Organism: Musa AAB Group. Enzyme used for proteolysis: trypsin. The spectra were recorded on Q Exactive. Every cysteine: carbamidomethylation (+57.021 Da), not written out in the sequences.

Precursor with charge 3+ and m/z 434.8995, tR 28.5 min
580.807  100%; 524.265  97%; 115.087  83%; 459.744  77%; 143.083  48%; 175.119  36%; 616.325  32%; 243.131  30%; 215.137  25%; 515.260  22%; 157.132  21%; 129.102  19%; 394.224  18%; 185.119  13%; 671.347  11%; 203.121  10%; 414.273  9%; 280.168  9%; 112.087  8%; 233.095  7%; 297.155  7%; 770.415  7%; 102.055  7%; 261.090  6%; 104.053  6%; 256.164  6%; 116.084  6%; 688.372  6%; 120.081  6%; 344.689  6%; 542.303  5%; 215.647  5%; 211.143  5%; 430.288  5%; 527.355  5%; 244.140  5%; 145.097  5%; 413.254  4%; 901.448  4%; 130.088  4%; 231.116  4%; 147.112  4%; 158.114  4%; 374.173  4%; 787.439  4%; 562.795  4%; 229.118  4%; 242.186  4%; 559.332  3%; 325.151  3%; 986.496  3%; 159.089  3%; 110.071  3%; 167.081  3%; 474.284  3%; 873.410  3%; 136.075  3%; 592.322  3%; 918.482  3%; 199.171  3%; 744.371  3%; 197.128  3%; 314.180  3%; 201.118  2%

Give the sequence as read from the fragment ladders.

Neutral precursor mass: 1301.677 Da, from m/z 434.8995 at charge 3+.

The y series is read from the C-terminus and starts from water plus a proton (19.018):
y1 175.119: +156.101 = R
y3 430.288: +255.169 = tentatively R + V, order unknown
y4 559.332: +129.044 = E
y5 688.372: +129.040 = E
y6 787.439: +99.067 = V
y7 918.482: +131.043 = M
Last y ion to whole peptide (MH+): 384.20 = a stretch that the mass alone does not identify

b series, read from the N-terminus, beginning at a proton (1.007):
b2 143.083: +142.076 = maybe A + A
b3 256.164: +113.081 = L/I
b(n) 873.410: +617.246 = a stretch that the mass alone does not identify
Last b ion to whole peptide (MH+, less water): 411.26 = a stretch that the mass alone does not identify

b 256.164 plus y 918.482 differs from the neutral mass plus two protons by 129.05 = E

That gives [142.076]LEMVEE[255.169]R; these steps do not settle the rest. Any L could be I.

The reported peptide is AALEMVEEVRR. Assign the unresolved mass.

142.076 = AA (calculated 142.074)
255.169 = VR (calculated 255.170)
The whole peptide comes to 1301.676 Da, against 1301.677 measured.

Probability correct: 99%
Fragment matches: y9++ = 580.807; y8++ = 524.265; a2 = 115.087; y7++ = 459.744; b2 = 143.083; y1 = 175.119; y10++ = 616.325; int(LE) = 243.131; int(LE-CO) = 215.137; y8-H2O++ = 515.260; y6++ = 394.224; y5-NH3 = 671.347; int(MV-CO) = 203.121; y4++ = 280.168; Imm-R-NH3 = 112.087; int(EM-CO) = 233.095; y6-NH3 = 770.415; Imm-E = 102.055; int(EM) = 261.090; Imm-M = 104.053; b3 = 256.164; y5 = 688.372; y5++ = 344.689; y4-NH3 = 542.303; y3++ = 215.647; y3 = 430.288; y7-NH3 = 901.448; int(MV) = 231.116; int(LEM) = 374.173; y6 = 787.439; int(VE) = 229.118; y4 = 559.332; b8 = 873.410; y7 = 918.482